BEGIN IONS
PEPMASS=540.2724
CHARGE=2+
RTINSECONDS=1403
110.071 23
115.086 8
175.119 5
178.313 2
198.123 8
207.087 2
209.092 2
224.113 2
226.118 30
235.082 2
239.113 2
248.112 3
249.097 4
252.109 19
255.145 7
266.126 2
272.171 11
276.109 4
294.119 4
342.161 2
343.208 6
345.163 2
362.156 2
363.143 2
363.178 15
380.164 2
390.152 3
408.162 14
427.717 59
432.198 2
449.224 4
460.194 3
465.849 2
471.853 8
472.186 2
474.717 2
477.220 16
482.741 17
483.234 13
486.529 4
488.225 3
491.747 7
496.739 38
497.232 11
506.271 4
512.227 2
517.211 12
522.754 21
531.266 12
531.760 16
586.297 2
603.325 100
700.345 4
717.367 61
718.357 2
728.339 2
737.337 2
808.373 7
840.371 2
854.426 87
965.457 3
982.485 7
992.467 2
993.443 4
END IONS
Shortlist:
1) PQHNPYAPR (very strong)
PTMs: none | Chemical formula: C48H70N16O13 | Matched intensity: 74% | Bond coverage: 8 of 8 | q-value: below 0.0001 | Cleavage: one end was not made by the enzyme
Assignments: [(603.325, "y5"), (854.426, "y7"), (717.367, "y6"), (427.717, "y7++"), (226.118, "b2"), (110.071, "H immonium"), (252.109, "int. HN"), (477.220, "b4"), (531.760, "prec-NH3++"), (363.178, "b3"), (483.234, "y8-NH3++"), (531.266, "prec-H2O++"), (272.171, "y2"), (198.123, "a2"), (491.747, "y8++"), (982.485, "y8"), (808.373, "b7"), (255.145, "y2-NH3"), (343.208, "y3"), (175.119, "y1"), (506.271, "y4"), (700.345, "y6-NH3"), (449.224, "a4"), (460.194, "b4-NH3"), (965.457, "y8-NH3"), (266.126, "int. QH"), (345.163, "b3-H2O"), (209.092, "b2-NH3"), (224.113, "int. HN-CO"), (512.227, "int. HNPY"), (737.337, "b6"), (239.113, "b4++"), (586.297, "y5-NH3")]

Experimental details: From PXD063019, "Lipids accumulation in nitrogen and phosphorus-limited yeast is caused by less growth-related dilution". The study's record names Yarrowia lipolytica and Rhodotorula toruloides. The sample: strain: IFO0880; material: cells; method: label-free data-dependent acquisition, Orbitrap Fusion Lumos. Enzyme used for proteolysis: trypsin. The data were collected using HCD fragmentation.